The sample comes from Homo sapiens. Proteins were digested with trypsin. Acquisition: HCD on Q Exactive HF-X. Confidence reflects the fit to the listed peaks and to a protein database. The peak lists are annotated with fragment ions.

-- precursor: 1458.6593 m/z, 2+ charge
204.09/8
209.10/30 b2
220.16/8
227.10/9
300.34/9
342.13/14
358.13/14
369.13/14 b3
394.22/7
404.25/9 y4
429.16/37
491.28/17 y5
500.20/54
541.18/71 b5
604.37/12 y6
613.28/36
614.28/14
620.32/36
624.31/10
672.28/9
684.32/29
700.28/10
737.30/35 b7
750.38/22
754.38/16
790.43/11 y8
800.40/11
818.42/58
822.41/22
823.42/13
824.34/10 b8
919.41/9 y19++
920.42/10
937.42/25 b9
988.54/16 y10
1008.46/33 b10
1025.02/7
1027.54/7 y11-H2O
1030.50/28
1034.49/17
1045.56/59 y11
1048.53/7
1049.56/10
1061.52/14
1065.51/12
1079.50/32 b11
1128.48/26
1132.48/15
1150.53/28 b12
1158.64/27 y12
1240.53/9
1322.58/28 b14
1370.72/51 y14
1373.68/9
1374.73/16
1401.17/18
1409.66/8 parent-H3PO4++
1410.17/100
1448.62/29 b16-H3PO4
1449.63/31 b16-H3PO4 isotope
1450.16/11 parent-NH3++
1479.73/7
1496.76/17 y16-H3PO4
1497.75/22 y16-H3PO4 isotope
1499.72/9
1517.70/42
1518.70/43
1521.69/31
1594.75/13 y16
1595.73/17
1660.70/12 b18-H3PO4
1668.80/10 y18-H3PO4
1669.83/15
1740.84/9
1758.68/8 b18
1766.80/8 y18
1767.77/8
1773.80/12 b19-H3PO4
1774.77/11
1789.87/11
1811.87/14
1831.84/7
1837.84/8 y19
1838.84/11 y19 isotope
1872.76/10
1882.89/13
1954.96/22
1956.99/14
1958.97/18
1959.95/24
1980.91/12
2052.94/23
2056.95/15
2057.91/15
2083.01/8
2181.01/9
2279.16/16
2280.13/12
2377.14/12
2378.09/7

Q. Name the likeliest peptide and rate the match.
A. AHC[Carbamidomethyl]GDPVSLAAAGDGS[Phospho]PDIGPTGELSGSLK
How sure: 99%

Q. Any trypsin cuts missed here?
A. None.